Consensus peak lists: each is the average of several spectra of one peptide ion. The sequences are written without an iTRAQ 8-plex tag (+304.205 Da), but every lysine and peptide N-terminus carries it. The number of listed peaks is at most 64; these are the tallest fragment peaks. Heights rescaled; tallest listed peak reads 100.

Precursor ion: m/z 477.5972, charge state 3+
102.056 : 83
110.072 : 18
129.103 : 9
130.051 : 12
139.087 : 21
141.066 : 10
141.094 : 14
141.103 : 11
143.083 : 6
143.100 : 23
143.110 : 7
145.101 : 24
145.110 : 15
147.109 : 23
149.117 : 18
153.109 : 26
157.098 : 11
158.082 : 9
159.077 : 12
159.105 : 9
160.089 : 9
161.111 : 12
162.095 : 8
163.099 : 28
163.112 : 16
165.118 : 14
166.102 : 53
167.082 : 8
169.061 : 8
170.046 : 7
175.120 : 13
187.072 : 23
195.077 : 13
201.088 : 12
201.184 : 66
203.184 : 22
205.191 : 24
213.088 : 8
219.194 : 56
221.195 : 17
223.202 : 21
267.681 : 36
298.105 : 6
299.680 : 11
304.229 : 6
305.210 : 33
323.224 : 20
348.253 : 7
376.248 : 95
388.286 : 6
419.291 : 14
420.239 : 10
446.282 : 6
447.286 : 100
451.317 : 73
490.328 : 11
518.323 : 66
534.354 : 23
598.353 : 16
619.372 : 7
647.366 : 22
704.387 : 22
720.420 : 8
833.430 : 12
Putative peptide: AAAEGEM[Oxidation]K
Probability: 99%
Mods: oxidation on M7; Elemental formula: C46[13C]14H103N15[15N]2O20S; Calculated mass: 1429.7696 Da; Share of listed intensity explained: 45%; Backbone bonds with an ion: 7 of 7; Source protein: Glyceraldehyde-3-phosphate dehydrogenase A (gapA, P0A9B2); Residues: 262-269; Organism: Escherichia coli; Order not shown by the fragments: none
Labelled peaks: 102.056 (immonium E) | 267.681 (y2-64^2) | 299.680 (y2^2) | 305.210 (whole tag) | 348.253 (a1) | 376.248 (b1) | 419.291 (a2) | 447.286 (b2) | 451.317 (y1) | 490.328 (a3) | 518.323 (b3) | 534.354 (y2-64) | 598.353 (y2) | 619.372 (a4) | 647.366 (b4) | 704.387 (b5) | 720.420 (y4-64) | 833.430 (b6)

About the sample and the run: The sample was sourced from Escherichia coli. Fragmentation used: HCD.